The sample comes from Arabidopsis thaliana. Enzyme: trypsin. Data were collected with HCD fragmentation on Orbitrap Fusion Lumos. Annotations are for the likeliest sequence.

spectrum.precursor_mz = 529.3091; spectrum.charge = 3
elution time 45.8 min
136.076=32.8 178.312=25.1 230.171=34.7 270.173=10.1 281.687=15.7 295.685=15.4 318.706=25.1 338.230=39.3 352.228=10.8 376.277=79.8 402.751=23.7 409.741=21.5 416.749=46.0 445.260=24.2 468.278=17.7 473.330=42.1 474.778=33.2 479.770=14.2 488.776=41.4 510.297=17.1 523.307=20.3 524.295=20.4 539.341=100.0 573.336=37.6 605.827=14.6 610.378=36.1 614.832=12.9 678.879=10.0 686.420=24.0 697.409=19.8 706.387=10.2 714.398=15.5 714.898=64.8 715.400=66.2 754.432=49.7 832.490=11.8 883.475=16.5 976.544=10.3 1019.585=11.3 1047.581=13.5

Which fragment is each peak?
ion	m/z
Y immonium	136.076
tag ion	230.171
y2++	270.173
b3++	295.685
b4++	352.228
y1	376.277
b5++	416.749
b6++	445.260
b7-H2O++	479.770
b7++	488.776
precursor-H2O+++	523.307
b8++	524.295
y2	539.341
b3-NH3	573.336
b9++	605.827
y3	610.378
b4-NH3	686.420
y4	697.409
y5	754.432
b5	832.490
y6	883.475
b7	976.544
a8	1019.585
b8	1047.581

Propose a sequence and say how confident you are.
* (+229.16)-RGFIEGSAYK(+229.16) | 0.99

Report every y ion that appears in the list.
y1, y2, y3, y4, y5 and y6.